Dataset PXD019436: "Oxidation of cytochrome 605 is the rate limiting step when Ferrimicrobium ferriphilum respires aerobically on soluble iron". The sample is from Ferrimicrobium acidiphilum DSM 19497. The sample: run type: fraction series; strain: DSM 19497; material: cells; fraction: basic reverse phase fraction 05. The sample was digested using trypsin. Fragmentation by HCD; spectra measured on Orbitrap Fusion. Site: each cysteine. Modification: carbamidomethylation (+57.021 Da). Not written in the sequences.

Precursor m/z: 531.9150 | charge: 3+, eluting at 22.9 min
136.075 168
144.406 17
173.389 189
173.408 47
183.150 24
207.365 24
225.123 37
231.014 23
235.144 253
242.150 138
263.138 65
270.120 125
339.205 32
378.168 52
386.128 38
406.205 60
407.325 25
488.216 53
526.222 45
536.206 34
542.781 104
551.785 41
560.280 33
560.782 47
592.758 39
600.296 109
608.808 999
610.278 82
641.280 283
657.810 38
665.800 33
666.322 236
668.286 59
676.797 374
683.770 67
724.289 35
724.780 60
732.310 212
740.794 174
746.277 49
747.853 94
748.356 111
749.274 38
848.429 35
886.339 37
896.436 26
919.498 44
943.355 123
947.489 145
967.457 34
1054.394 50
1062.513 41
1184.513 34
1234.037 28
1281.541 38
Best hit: IQAPIQGHYAEHDD
Posterior probability: 99%
Elemental formula: C69H100N20O24 | Precursor error: +0.8 ppm | Bond coverage: 8 of 13 | Organism: Ferrimicrobium acidiphilum | Precursor neutral mass: 1592.723 Da
Assigned peaks: 386.128: y3 +HDD; 749.274: y6 +YAE; 886.339: y7 +H; 943.355: y8 +G; 536.206: y9 2+ +Q; 1184.513: y10 +I; 592.758: y10 2+; 1281.541: y11 +P; 641.280: y11 2+; 676.797: y12 2+ +A; 242.150: b2 +IQ; 1054.394: y9-NH3; 668.286: y12-NH3 2+; 732.310: y13-NH3 2+; 225.123: b2-NH3; 339.205: PIQ internal; 136.075: immonium Y